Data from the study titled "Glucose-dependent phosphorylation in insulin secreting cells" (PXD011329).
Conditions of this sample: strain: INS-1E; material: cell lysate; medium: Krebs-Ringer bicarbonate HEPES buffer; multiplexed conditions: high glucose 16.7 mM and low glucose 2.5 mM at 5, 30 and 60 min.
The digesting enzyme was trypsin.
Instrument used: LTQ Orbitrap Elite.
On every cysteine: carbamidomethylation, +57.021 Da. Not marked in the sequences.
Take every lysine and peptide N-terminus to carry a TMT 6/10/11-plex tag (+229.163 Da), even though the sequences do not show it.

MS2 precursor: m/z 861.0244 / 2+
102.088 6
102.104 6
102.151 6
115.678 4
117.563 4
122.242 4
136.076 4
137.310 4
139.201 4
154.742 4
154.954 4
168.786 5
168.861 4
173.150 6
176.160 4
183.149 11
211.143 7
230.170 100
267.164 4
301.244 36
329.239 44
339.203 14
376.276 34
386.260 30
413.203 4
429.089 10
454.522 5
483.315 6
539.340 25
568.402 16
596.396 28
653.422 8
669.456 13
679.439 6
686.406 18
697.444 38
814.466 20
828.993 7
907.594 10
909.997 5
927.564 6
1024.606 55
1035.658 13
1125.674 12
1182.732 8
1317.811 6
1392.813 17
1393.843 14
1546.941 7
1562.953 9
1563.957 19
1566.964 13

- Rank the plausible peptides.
  VGPITPLQFYK (0.99)

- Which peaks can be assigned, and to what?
  230.170 whole tag, 1024.606 y6+, 329.239 b1+, 697.444 b5+, 301.244 a1+, 376.276 y1+, 386.260 b2+, 596.396 b4+, 539.340 y2+, 814.466 y4+, 686.406 y3+, 1392.813 y10+, 568.402 a4+, 339.203 int PLQ, 183.149 int PI-CO, 907.594 b7+, 211.143 int PI, 679.439 b5-H2O+, 927.564 y5+, 483.315 b3+, 136.076 imm Y

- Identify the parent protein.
  Bleomycin hydrolase (Blmh, P70645), residues 245 to 255.